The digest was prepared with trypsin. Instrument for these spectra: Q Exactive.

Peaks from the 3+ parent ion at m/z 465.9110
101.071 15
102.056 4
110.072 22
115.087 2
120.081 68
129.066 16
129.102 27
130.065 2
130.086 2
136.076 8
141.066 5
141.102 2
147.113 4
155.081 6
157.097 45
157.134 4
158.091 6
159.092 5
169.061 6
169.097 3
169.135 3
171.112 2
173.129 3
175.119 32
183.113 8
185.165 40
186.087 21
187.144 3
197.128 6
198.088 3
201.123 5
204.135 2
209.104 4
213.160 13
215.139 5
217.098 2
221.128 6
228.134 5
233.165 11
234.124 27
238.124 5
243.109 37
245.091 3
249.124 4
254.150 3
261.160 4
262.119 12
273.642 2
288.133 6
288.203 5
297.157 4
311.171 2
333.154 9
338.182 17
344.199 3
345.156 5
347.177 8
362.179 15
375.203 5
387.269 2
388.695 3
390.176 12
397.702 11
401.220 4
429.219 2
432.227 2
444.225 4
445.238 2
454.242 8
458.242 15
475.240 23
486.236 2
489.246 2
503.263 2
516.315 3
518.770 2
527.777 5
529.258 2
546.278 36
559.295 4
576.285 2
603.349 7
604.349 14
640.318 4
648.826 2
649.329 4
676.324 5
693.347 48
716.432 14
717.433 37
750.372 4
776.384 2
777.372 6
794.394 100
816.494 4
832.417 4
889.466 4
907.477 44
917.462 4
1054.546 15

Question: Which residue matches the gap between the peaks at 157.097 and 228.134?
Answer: Spacing 71.037 -> alanine (A), residue mass 71.037.

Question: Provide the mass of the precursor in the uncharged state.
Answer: It comes to 1394.711 Da, via (m/z − 1.00728) × 3.

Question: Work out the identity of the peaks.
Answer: 175.119 = y_1 +R, 338.182 = y_2 +Y, 475.240 = y_3 +H, 238.124 = y_3 2+, 546.278 = y_4 +A, 273.642 = y_4 2+, 693.347 = y_5 +F, 347.177 = y_5 2+, 794.394 = y_6 +T, 397.702 = y_6 2+, 907.477 = y_7 +L, 454.242 = y_7 2+, 1054.546 = y_8 +F, 527.777 = y_8 2+, 648.826 = y_11 2+ +GAN, 157.097 = b_2 +VG, 228.134 = b_3 +A, 489.246 = b_5 +NF, 158.091 = y_1-NH3, 676.324 = y_5-NH3, 776.384 = y_6-H2O, 777.372 = y_6-NH3, 388.695 = y_6-H2O 2+, 889.466 = y_7-H2O, 445.238 = y_7-H2O 2+, 518.770 = y_8-H2O 2+, 576.285 = y_9-NH3 2+, 640.318 = y_11-NH3 2+, 129.102 = a_2, 101.071 = internal-GA-CO, 129.066 = internal-GA, 186.087 = internal-AN, 187.144 = internal-LT-CO, 197.128 = internal-LT-H2O, 209.104 = internal-AH, 215.139 = internal-LT, 221.128 = internal-TF-CO, 233.165 = internal-FL-CO, 234.124 = internal-NF-CO, 243.109 = internal-GAN, 249.124 = internal-TF, 261.160 = internal-FL, 262.119 = internal-NF, 333.154 = internal-ANF, 375.203 = internal-NFL, 390.176 = internal-GANF, 110.072 = imm H, 120.081 = imm F, 136.076 = imm Y

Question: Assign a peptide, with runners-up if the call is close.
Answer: VGANFLTFAHYR [99%]

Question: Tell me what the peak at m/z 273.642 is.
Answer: At m/z 273.642: y_4 2+, corresponding to the last 4 residues (AHYR), charge 2+.

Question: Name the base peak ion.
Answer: That's y_6 at m/z 794.394, in other words the last 6 residues (TFAHYR), charge 1+.

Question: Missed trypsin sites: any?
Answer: No missed sites.

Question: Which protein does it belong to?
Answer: RNA polymerase sigma factor, FliA/WhiG/SigD family (MXAN_2437, Q1D9L6), residues 57 to 68.